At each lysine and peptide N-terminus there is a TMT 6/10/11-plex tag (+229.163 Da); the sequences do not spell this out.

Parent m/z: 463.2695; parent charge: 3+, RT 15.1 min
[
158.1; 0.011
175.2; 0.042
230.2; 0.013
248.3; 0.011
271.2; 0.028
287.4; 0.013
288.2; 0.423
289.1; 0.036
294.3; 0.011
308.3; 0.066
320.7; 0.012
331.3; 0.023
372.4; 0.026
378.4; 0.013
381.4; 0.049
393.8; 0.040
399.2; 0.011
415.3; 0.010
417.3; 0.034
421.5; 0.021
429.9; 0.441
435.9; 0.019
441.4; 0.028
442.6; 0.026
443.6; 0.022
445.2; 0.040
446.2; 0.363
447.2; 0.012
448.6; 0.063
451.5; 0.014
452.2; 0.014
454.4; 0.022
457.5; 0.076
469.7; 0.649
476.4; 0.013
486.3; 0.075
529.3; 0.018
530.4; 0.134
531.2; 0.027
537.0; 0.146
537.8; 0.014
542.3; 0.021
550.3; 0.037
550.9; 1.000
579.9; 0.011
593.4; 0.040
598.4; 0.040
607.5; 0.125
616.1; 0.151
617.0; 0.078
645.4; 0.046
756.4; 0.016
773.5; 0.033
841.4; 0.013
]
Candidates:
- TQRQDLELR 0.99
Chemical formula: C55[13C]4H103N18[15N]O19 | Calculated monoisotopic mass: 1386.7782 Da | Precursor error: +6.1 ppm | Intensity explained: 54% | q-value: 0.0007 | From protein: GRIP and coiled-coil domain-containing protein 1 (GCC1, Q96CN9)
Fragment ions: 175.2 = y1, 288.2 = y2, 417.3 = y3, 530.4 = y4, 645.4 = y5, 773.5 = y6, 331.3 = b1, 308.3 = b3^2+, 372.4 = b4^2+, 429.9 = b5^2+, 486.3 = b6^2+, 550.9 = b7^2+, 607.5 = b8^2+, 271.2 = y2-NH3, 441.4 = b2-H2O, 531.2 = y4 M+1

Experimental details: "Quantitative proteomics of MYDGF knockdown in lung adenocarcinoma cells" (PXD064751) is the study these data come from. The analysed material came from Homo sapiens. The protease used was trypsin. Instrument: Orbitrap Fusion Lumos, CID. Fragment m/z values are accurate only to about 0.5.